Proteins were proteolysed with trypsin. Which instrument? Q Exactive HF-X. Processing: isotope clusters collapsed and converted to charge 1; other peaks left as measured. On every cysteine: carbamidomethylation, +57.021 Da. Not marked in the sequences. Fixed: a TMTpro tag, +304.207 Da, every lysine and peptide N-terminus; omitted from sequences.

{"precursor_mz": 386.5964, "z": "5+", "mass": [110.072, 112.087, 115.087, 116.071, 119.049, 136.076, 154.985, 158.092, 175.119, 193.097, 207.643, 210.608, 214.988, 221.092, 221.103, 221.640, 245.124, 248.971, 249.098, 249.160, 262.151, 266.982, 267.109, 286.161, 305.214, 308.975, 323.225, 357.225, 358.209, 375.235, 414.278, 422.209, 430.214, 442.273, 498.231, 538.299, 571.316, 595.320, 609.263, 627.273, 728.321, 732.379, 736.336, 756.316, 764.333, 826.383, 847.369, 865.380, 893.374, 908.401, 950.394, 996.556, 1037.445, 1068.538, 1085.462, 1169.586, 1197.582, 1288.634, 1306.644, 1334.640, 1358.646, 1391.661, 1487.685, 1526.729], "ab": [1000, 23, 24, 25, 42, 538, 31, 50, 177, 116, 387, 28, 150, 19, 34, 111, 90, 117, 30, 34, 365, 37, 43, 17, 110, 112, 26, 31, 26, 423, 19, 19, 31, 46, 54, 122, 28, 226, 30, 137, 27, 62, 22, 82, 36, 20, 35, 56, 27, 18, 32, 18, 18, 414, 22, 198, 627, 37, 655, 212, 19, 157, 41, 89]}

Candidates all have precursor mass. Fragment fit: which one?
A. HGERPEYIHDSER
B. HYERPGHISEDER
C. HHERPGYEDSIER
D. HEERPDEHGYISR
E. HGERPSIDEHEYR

D, namely HEERPDEHGYISR.

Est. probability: 99%
Fragment matches: H immonium 110.072, R-NH3 immonium 112.087, Y immonium 136.076, y(1)-NH3 158.092, y(1) 175.119, internal GY-CO 193.097, internal GY 221.092, b(1)²⁺ 221.640, y(2)-NH3 245.124, internal EH-H2O 249.098, y(2) 262.151, internal EH 267.109, b(2)²⁺ 286.161, tag ion 305.214, y(3)-H2O 357.225, y(3)-NH3 358.209, y(3) 375.235, a(1) 414.278, y(7)-H2O²⁺ 422.209, b(1) 442.273, internal ERPD 498.231, y(4) 538.299, b(2) 571.316, y(5) 595.320, y(6) 732.379, b(6) 1068.538, a(7) 1169.586, b(7) 1197.582, a(8) 1306.644, b(8) 1334.640, y(11) 1358.646, b(9) 1391.661, y(12) 1487.685